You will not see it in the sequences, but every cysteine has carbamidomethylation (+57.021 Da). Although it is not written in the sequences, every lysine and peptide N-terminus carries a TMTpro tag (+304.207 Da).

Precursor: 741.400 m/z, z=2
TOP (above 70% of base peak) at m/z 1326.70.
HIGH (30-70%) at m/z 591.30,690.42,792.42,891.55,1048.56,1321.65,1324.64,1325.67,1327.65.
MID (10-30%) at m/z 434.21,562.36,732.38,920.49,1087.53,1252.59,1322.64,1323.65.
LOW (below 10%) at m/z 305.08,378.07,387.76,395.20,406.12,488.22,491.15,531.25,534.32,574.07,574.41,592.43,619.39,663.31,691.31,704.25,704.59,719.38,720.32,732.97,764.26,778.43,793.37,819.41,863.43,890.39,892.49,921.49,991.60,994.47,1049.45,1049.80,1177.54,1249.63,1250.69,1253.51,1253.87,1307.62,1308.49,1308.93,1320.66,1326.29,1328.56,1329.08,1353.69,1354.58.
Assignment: EGATEVPVYGR (secure)
Formula: C59[13C]7H105N15[15N]2O21; Theoretical neutral mass: 1480.7846 Da; Matched intensity: 48%; Cleavages seen: 9 of 10; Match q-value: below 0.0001; Source protein: N-acetylmuramoyl-L-alanine amidase (KY5_7686c, A0A291QMJ0); Residues: 569-579
Explained peaks: y3 = 395.20, y5 = 591.30, y6 = 690.42, y7 = 819.41, y8 = 920.49, y9 = 991.60, y10 = 1048.56, b1 = 434.21, b2 = 491.15, b3 = 562.36, b4 = 663.31, b5 = 792.42, b6 = 891.55, b8 = 1087.53, b9 = 1250.69, b10 = 1307.62, y3-NH3 = 378.07, a3 = 534.32, a6 = 863.43, prec-H2O++ = 732.38, y5 M+1 = 592.43, y6 M+1 = 691.31, b5 M+1 = 793.37, b6 M+1 = 892.49, y8 M+1 = 921.49, y10 M+1 = 1049.45, b10 M+1 = 1308.49

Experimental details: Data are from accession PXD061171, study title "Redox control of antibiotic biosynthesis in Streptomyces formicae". The sample originates from Streptomyces formicae. Conditions of this sample: material: whole-cell biomass; medium: SFM agar; time: 5 days growth. Proteins were digested with trypsin. Measured on Orbitrap Eclipse (CID). Low-resolution MS/MS; allow 0.5 m/z on fragment masses.